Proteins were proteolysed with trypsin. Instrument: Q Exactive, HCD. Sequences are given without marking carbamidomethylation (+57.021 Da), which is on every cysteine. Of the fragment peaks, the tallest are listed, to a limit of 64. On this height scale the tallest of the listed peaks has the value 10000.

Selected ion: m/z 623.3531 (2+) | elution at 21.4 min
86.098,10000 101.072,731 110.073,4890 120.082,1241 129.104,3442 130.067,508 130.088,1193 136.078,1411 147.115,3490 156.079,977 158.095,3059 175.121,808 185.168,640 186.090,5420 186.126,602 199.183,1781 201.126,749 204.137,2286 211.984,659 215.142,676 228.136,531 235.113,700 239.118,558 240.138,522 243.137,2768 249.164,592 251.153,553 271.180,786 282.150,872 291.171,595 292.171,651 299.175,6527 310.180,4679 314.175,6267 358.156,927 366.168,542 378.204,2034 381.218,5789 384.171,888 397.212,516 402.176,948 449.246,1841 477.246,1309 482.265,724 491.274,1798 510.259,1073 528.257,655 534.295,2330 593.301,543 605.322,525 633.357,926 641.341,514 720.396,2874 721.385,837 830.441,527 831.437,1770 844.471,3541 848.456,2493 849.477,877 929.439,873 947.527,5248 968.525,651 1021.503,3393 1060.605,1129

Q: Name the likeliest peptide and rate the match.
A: NAIVQSVGVSSGK [0.99]

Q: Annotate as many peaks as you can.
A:
m/z 86.098: Imm-L/I
m/z 101.072: Imm-Q
m/z 129.104: y1-H2O
m/z 130.088: y1-NH3
m/z 147.115: y1
m/z 158.095: a2
m/z 186.090: b2
m/z 186.126: y2-H2O
m/z 204.137: y2
m/z 228.136: int(VQ)
m/z 271.180: a3
m/z 282.150: b3-NH3
m/z 291.171: y3
m/z 299.175: b3
m/z 378.204: y4
m/z 381.218: b4-NH3
m/z 534.295: y6
m/z 633.357: y7
m/z 720.396: y8
m/z 830.441: y9-H2O
m/z 831.437: y9-NH3
m/z 848.456: y9
m/z 947.527: y10
m/z 1060.605: y11

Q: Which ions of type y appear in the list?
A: y1, y2, y3, y4, y6, y7, y8, y9, y10 and y11.